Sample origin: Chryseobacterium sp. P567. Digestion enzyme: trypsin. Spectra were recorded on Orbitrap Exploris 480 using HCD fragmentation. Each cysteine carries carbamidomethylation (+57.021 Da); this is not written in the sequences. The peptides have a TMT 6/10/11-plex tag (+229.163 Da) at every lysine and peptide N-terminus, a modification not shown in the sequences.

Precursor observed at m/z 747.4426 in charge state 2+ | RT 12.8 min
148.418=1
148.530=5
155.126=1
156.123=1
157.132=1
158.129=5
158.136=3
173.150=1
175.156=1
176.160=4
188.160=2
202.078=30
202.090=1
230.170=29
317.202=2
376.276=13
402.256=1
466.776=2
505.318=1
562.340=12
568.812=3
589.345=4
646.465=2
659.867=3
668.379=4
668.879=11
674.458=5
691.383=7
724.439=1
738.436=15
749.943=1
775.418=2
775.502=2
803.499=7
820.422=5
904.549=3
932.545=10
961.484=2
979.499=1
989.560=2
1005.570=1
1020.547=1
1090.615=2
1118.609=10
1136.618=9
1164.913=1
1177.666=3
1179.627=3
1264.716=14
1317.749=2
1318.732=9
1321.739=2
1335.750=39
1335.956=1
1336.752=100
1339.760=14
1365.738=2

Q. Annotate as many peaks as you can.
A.
- tag ion, 230.170
- b1, 317.202
- y1, 376.276
- b4(2+), 466.776
- y2, 505.318
- y3, 562.340
- y6(2+), 589.345
- a2, 646.465
- b2, 674.458
- y4, 691.383
- precursor-H2O(2+), 738.436
- a3, 775.502
- b3, 803.499
- y5, 820.422
- a4, 904.549
- b4, 932.545
- b5, 989.560
- a6, 1090.615
- b6, 1118.609

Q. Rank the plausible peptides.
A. SKEEGEK
Assignment confidence: almost certain, 99%

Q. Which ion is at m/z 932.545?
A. mz=932.545; ion=b4; description=the first 4 residues (SKEE), charge 1+